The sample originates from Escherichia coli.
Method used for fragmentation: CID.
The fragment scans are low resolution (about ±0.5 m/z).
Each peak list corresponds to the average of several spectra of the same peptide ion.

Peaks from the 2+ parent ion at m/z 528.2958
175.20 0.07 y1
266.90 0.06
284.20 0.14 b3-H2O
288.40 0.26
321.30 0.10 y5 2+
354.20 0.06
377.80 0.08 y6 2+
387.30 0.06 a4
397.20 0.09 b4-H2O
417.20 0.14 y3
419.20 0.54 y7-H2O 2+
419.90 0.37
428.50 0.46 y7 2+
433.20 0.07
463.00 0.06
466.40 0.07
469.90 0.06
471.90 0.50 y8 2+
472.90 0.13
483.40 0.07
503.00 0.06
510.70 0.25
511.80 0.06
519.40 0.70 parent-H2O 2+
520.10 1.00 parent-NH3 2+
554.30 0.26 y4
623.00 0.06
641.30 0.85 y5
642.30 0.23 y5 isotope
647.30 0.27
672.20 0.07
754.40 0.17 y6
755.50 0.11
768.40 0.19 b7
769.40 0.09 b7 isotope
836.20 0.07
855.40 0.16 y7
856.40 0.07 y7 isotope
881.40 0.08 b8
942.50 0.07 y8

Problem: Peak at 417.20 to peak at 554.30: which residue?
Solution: Gap 137.10: histidine (H), residue mass 137.06.

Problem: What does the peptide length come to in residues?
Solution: It has 9 residues.

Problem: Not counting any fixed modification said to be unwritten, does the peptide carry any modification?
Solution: The answer is no.

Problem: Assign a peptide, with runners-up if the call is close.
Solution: ISTISHELR
Confidence in the match: high
Next best: none in contention

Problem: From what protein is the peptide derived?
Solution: Aerobic respiration control sensor protein ArcB (arcB, P0AEC3), residues 287 to 295.

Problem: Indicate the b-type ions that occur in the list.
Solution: b7 and b8.